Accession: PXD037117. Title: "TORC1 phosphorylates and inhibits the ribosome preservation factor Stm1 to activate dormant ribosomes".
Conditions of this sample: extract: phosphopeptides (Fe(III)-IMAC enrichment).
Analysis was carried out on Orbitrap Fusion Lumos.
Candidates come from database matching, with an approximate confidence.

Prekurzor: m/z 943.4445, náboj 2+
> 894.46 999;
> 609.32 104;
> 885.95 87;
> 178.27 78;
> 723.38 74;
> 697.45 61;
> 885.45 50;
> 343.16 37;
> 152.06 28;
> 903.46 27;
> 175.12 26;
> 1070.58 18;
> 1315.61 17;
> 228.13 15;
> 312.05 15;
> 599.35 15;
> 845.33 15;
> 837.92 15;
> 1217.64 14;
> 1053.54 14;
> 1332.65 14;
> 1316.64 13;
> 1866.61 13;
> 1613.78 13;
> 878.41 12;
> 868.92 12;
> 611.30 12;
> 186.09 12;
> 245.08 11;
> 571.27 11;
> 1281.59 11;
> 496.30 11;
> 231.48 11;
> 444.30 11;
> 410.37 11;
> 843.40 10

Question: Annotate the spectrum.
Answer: 175.12 -> y1 | 444.30 -> y3 | 611.30 -> y4 | 1315.61 -> y11 | 228.13 -> b2 | 343.16 -> b3 | 571.27 -> b5 | 697.45 -> y6-H3PO4 | 1070.58 -> y10-H3PO4 | 1217.64 -> y11-H3PO4 | 609.32 -> y11-H3PO4^2 | 1332.65 -> y12-H3PO4 | 723.38 -> y13-H3PO4^2 | 837.92 -> y15-H3PO4^2 | 1613.78 -> b15-H3PO4 | 894.46 -> precursor-H3PO4^2 | 1316.64 -> y11+i

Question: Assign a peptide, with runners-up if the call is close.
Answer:
* LNDLDFGNSDAIS[Phospho]LRR: fairly high, 95%